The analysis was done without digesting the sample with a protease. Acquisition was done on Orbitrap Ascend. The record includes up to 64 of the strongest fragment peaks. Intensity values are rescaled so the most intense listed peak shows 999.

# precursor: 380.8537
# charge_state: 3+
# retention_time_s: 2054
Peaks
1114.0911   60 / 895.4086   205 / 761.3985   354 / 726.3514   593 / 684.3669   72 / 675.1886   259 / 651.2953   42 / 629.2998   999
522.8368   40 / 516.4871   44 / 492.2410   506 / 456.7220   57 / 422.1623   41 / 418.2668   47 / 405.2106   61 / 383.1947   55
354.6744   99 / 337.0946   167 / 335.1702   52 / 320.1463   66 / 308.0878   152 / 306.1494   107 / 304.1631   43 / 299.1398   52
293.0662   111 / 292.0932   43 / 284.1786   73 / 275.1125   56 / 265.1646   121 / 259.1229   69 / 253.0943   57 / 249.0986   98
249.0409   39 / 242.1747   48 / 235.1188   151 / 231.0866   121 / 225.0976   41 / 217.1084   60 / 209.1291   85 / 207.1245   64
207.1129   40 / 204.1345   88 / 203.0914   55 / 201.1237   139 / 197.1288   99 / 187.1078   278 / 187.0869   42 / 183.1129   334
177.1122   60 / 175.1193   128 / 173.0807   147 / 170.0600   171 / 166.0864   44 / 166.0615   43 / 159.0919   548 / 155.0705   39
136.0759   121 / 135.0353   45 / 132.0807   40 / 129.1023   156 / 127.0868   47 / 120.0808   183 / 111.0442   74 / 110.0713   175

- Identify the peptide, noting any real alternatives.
  EVWPHSTER
Match probability: 99%

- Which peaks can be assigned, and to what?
  110.0713 immonium H, 159.0919 immonium W, 175.1193 y(1), 201.1237 a(2), 207.1245 int. PH-CO, 225.0976 int. HS, 235.1188 int. PH, 304.1631 y(2), 306.1494 y(5)-H2O^2, 354.6744 y(6)-H2O^2, 405.2106 y(3), 456.7220 y(7)^2, 492.2410 y(4), 629.2998 y(5), 726.3514 y(6), 895.4086 y(7)-NH3